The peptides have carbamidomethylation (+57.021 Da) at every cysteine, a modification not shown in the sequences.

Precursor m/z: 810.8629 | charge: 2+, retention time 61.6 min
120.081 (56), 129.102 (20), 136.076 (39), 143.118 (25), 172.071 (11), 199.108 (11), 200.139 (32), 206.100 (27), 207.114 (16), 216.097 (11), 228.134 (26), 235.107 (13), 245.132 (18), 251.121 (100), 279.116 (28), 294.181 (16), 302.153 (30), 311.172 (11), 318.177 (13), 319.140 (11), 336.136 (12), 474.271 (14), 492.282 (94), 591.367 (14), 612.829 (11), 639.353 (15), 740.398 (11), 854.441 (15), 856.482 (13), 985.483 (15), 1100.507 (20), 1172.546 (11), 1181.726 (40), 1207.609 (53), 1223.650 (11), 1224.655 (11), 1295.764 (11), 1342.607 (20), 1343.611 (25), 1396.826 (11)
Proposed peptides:
#1 MFGNADMNTFPTFK [99%]
Formula: C73H105N17O21S2
Error: +0.0 ppm
Explained intensity: 54%
Protein's organism: Homo sapiens
Measured neutral mass: 1619.711 Da
Residues whose order the peaks leave open: M1-F2, N4-A5, P11-T12, F13-K14
Fragment matches: imm. F (120.081) | y1-H2O (129.102) | GN internal (172.071) | PT internal (199.108) | NT internal (216.097) | a2 (251.121) | b2 (279.116) | y2 (294.181) | FGN internal (319.140) | b3 (336.136) | y4-H2O (474.271) | y4 (492.282) | y5 (639.353) | y6 (740.398) | y7 (854.441) | y8 (985.483) | y9 (1100.507) | y12 (1342.607) | y12 isotope (1343.611)

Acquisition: Sampled organism(s): Homo sapiens. Sample conditions: strain: HCA2-hTert; material: primary fibroblasts; genotype: ATG5 knockout; treatment: heavy SILAC labeling (13C6 Arg, 13C6 Lys); time: 4 days of labeling; medium: SILAC MEM with 15% dialyzed FBS; setting: confluent quiescent culture; fraction: 7. Fragmentation used: HCD.